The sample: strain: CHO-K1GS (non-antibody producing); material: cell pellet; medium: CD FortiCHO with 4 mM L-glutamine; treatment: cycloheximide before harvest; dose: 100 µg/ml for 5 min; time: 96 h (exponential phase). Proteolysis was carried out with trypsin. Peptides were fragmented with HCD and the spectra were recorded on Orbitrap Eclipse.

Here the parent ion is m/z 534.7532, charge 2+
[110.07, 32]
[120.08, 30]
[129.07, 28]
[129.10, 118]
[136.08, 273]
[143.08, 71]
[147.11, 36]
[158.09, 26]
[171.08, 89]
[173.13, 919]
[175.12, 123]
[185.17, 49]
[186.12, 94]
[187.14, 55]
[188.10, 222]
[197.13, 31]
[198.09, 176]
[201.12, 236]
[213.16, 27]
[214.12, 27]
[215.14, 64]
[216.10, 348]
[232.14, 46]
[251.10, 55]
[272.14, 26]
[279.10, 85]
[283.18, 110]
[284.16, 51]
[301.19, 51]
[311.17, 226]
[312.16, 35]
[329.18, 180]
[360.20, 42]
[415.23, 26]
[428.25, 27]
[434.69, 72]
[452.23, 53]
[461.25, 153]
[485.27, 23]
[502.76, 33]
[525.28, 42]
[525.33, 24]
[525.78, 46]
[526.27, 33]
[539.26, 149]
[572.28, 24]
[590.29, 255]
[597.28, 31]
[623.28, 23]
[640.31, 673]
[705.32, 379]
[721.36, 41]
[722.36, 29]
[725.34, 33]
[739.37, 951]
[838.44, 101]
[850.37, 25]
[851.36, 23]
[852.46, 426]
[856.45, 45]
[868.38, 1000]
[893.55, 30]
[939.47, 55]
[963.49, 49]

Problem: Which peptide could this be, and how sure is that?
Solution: {"SIYDETQGR": "99%"}

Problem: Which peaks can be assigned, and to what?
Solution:
868.38,y7
173.13,a2
705.32,y6
136.08,immonium Y
590.29,y5
201.12,b2
461.25,y4
175.12,y1
279.10,int. YD
434.69,y7²⁺
251.10,int. YD-CO
232.14,y2
360.20,y3
158.09,y1-NH3
850.37,y7-H2O
572.28,y5-H2O
851.36,y7-NH3
Likely interfering peptide: NTIVTSYNR, charge 2, m/z 534.28; its peaks: b2 216.10, b3 329.18, b4 428.25, y3 452.23, y4 539.26, y5 640.31, y6 739.37, y7 852.46